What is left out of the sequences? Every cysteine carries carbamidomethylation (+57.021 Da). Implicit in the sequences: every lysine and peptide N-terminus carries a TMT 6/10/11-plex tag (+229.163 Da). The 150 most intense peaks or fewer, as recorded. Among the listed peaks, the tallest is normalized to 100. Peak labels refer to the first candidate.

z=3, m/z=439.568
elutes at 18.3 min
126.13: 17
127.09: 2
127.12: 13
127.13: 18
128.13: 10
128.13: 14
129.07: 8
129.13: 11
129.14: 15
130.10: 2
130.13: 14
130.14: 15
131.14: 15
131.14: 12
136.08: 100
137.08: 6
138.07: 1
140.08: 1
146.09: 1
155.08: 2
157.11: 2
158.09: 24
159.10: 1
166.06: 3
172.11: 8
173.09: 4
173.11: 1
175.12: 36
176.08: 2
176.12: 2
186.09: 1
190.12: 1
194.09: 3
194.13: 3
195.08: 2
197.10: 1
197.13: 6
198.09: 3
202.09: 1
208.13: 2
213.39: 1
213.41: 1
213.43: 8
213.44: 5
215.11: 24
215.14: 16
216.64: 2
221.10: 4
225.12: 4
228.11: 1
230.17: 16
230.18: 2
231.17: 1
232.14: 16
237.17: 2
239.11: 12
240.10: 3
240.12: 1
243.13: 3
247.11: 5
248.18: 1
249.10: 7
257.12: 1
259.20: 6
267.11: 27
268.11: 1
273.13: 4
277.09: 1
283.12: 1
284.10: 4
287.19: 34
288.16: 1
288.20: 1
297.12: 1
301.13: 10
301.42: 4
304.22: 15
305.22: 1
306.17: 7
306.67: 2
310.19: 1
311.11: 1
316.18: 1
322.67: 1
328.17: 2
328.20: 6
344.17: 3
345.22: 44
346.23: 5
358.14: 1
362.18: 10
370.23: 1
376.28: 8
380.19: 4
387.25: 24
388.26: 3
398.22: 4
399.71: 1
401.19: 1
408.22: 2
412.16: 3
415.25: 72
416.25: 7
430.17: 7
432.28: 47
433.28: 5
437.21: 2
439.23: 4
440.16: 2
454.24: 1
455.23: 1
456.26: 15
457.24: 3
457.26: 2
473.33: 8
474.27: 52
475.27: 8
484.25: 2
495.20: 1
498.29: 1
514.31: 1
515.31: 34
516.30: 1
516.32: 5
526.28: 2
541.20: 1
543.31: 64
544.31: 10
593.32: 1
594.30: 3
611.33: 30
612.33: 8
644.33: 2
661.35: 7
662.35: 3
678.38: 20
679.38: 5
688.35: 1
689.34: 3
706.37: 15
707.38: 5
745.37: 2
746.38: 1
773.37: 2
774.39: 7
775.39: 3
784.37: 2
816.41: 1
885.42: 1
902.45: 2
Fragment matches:
175.12 → y1 +R
232.14 → y2 +G
345.22 → y3 +I
474.27 → y4 +E
611.33 → y5 +H
306.17 → y5++
774.39 → y6 +Y
902.45 → y7 +Q
344.17 → y8+++ +Q
287.19 → b1 +G
415.25 → b2 +Q
543.31 → b3 +Q
706.37 → b4 +Y
157.11 → y1-H2O
158.09 → y1-NH3
215.11 → y2-NH3
328.20 → y3-NH3
456.26 → y4-H2O
457.24 → y4-NH3
593.32 → y5-H2O
594.30 → y5-NH3
885.42 → y7-NH3
398.22 → b2-NH3
526.28 → b3-NH3
689.34 → b4-NH3
259.20 → a1
387.25 → a2
515.31 → a3
678.38 → a4
215.14 → internal-EI-CO
225.12 → internal-EI-H2O
239.11 → internal-HE-CO
243.13 → internal-EI
249.10 → internal-HE-H2O
257.12 → internal-QQ
267.11 → internal-HE
273.13 → internal-YH-CO
301.13 → internal-YH
362.18 → internal-HEI-H2O
380.19 → internal-HEI
412.16 → internal-YHE-H2O
430.17 → internal-YHE
437.21 → internal-HEIG
136.08 → imm(Y)
230.17 → intact tag
126.13 → tag reporter
127.12 → tag reporter
127.13 → tag reporter
128.13 → tag reporter
128.13 → tag reporter
129.13 → tag reporter
129.14 → tag reporter
130.13 → tag reporter
130.14 → tag reporter
131.14 → tag reporter
131.14 → tag reporter
137.08 → imm(Y) M+1
159.10 → y1-NH3 M+1
176.12 → y1 M+1
231.17 → intact tag M+1
240.12 → internal-HE-CO M+1
268.11 → internal-HE M+1
288.20 → b1 M+1
306.67 → y5++ M+1
346.23 → y3 M+1
388.26 → a2 M+1
416.25 → b2 M+1
457.26 → y4-H2O M+1
475.27 → y4 M+1
516.32 → a3 M+1
544.31 → b3 M+1
612.33 → y5 M+1
679.38 → a4 M+1
707.38 → b4 M+1
775.39 → y6 M+1
Best hit: GQQYHEIGR (0.99)
Mods: only the fixed ones; Molecular formula: C54[13C]4H90N17[15N]O17; Theoretical neutral mass: 1315.6836 Da; Matched intensity: 81%; Bonds covered: 8 of 8; Residues whose order the peaks leave open: none

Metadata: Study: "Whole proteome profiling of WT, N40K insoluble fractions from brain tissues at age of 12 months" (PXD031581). Sample origin: Mus musculus. Recorded for this sample: run type: fraction series; material: hippocampus; time: 12 months of age; extract: RIPA-insoluble fraction (8 M urea, 2% SDS); tmt mix: wild type and N40K transgenic; fraction: 28. The peptides result from digestion with trypsin. Mass spectrometer Q Exactive HF, fragmentation HCD.